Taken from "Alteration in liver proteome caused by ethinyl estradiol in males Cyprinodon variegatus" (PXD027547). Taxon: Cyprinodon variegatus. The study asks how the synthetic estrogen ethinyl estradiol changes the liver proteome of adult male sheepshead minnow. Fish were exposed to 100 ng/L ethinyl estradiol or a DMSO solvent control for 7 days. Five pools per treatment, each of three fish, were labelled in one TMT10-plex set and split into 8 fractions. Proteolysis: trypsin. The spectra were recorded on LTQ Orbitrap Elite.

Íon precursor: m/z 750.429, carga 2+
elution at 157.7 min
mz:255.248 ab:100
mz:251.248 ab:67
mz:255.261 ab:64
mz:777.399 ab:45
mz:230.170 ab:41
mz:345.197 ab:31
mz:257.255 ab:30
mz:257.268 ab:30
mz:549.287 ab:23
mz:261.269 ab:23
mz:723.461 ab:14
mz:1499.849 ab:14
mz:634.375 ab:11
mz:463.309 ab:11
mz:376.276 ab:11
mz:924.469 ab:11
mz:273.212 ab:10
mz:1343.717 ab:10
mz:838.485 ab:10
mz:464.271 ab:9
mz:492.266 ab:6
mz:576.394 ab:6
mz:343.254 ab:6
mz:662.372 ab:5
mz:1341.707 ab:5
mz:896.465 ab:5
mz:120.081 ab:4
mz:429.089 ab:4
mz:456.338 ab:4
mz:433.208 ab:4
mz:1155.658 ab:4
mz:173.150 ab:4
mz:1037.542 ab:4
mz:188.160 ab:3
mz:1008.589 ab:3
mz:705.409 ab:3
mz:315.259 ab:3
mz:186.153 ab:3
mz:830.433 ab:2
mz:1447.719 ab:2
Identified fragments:
  376.276 y(1)+ +K(+229.16)
  463.309 y(2)+ +S
  576.394 y(3)+ +L
  723.461 y(4)+ +F
  838.485 y(5)+ +D
  1008.589 y(7)+ +GI
  1155.658 y(8)+ +F
  345.197 b(1)+ +(+229.16)-D
  492.266 b(2)+ +F
  549.287 b(3)+ +G
  662.372 b(4)+ +I
  777.399 b(5)+ +D
  924.469 b(6)+ +F
  1037.542 b(7)+ +L
  464.271 a(2)+
  634.375 a(4)+
  1499.849 prec+
  433.208 int(FGID)
  120.081 imm. F
  230.170 intact tag
Hits:
1) (+229.16)-DFGIDFLSK(+229.16) (99%)
Mods: a TMT 6/10/11-plex tag on the N-terminus and a TMT 6/10/11-plex tag on K9; Elemental formula: C65[13C]8H112N12[15N]2O19; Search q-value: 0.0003; Source protein: Aspartate dehydrogenase domain-containing protein (A0A3Q2CI61); Position in protein: 83-91; Observed mass: 1498.843 Da